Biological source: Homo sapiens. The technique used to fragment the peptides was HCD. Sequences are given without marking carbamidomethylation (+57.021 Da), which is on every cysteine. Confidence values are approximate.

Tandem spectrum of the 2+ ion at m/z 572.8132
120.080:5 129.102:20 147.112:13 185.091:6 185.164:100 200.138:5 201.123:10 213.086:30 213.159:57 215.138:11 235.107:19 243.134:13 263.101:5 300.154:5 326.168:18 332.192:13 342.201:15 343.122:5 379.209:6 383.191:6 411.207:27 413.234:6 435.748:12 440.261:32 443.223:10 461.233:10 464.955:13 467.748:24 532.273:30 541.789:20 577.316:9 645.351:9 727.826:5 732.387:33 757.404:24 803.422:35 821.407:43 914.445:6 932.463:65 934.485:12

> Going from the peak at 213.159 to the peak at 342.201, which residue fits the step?
The difference is 129.042, which corresponds to glutamate (E), residue mass 129.043.

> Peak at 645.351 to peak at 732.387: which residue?
Measured gap 87.036 versus residue mass 87.032: a match to serine (S).

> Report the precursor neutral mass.
Mass (neutral) 1143.612 Da, computed as (m/z − 1.00728) × 2.

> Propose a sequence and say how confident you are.
VLEASIAENKA
Certainty: 99%

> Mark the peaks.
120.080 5 ?
129.102 20 ?
147.112 13 ?
185.091 6 ?
185.164 100 a2
200.138 5 y2-H2O
201.123 10 y2-NH3
213.086 30 ?
213.159 57 b2
215.138 11 int(LE-CO)
235.107 19 ?
243.134 13 int(LE)
263.101 5 ?
300.154 5 ?
326.168 18 ?
332.192 13 y3
342.201 15 b3
343.122 5 ?
379.209 6 ?
383.191 6 ?
411.207 27 ?
413.234 6 b4
435.748 12 ?
440.261 32 ?
443.223 10 y4-H2O
461.233 10 y4
464.955 13 ?
467.748 24 ?
532.273 30 y5
541.789 20 ?
577.316 9 ?
645.351 9 y6
727.826 5 ?
732.387 33 y7
757.404 24 ?
803.422 35 y8
821.407 43 ?
914.445 6 y9-H2O
932.463 65 y9
934.485 12 ?

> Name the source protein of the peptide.
Ubiquitin carboxyl-terminal hydrolase 25 (USP25, Q9UHP3), residues 132 to 142.

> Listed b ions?
b2, b3 and b4.

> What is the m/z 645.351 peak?
The signal at m/z 645.351 is annotated y6: the last 6 residues (IAENKA), charge 1+.